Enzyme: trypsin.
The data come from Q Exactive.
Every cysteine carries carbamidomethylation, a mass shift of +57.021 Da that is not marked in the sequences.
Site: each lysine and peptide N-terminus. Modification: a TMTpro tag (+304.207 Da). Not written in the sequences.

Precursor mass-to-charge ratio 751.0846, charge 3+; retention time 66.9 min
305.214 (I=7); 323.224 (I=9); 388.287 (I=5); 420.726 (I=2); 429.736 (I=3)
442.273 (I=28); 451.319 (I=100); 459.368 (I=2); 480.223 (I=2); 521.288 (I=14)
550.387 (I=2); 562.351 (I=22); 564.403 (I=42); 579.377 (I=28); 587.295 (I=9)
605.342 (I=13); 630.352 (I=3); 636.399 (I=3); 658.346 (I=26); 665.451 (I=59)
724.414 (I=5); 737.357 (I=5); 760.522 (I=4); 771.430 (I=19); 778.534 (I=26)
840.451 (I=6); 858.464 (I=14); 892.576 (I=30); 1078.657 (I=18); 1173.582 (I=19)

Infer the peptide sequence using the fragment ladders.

Precursor m/z 751.0846, charge 3+, neutral mass 2250.232 Da.

The y series goes from the C-terminus, and its starting value is water plus a proton (19.018):
y1 451.319: +432.301 = K(+304.21)
y2 564.403: +113.084 = L/I
y3 665.451: +101.048 = T
y4 778.534: +113.083 = L/I
y5 892.576: +114.042 = N
y6 1078.657: +186.081 = W
Going from the last y ion to the whole peptide (MH+): 1172.58 = an unresolved gap

b series, read from the N-terminus, beginning at a proton (1.007):
b2 521.288: +520.281 = a gap (could be D + T, or E + S, after taking off the terminal +304.21, in either order)
b3 658.346: +137.058 = H
b4 771.430: +113.084 = L/I
b5 858.464: +87.034 = S
b7 1173.582: +315.118 = a gap (could be E + W, in either order)

That gives {520.281}HLS{315.118}WNLTLK; these steps do not settle the rest. Any L could be I.

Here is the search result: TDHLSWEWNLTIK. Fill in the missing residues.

[+304.2071]-TD weighs 520.282, for the gap of 520.281.
WE weighs 315.122, for the gap of 315.118.
The peptide's calculated mass is 2250.229 Da.

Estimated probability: 99%
Fragment assignments:
- y1, 451.319
- y2, 564.403
- y3, 665.451
- y4, 778.534
- y5, 892.576
- y6, 1078.657
- b2, 521.288
- b3, 658.346
- b4, 771.430
- b5, 858.464
- b5++, 429.736
- b7, 1173.582
- b7++, 587.295
- b9++, 737.357
- y4-H2O, 760.522
- b5-H2O, 840.451
- b5-H2O++, 420.726
- a3, 630.352
- intact tag, 305.214